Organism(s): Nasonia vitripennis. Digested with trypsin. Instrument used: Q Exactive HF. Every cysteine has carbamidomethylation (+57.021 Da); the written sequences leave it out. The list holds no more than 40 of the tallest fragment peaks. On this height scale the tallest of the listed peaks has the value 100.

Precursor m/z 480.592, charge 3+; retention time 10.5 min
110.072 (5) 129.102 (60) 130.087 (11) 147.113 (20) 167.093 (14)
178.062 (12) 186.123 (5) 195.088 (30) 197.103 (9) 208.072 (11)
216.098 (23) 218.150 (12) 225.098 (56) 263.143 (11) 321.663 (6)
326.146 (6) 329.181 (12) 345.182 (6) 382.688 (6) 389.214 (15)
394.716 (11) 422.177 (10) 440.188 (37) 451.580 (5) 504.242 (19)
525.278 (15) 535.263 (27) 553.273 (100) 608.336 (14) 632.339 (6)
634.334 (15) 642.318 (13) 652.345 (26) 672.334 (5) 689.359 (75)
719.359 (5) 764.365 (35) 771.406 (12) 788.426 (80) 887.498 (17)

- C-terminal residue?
  Lysine (K).

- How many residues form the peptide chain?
  It contains 13 residues.

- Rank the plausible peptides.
  SHTNIVVGKDNQK
Probability correct: 0.99

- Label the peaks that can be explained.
  147.113 y1 +K, 389.214 y3 +NQ, 504.242 y4 +D, 632.339 y5 +K, 689.359 y6 +G, 345.182 y6++, 788.426 y7 +V, 394.716 y7++, 887.498 y8 +V, 608.336 y11++ +TNI, 451.580 y12+++ +H, 225.098 b2 +SH, 326.146 b3 +T, 440.188 b4 +N, 553.273 b5 +I, 652.345 b6 +V, 129.102 y1-H2O, 130.087 y1-NH3, 672.334 y6-NH3, 771.406 y7-NH3, 422.177 b4-H2O, 535.263 b5-H2O, 634.334 b6-H2O, 197.103 a2, 525.278 a5, 186.123 int(GK), 216.098 int(TN), 329.181 int(TNI), 110.072 imm. H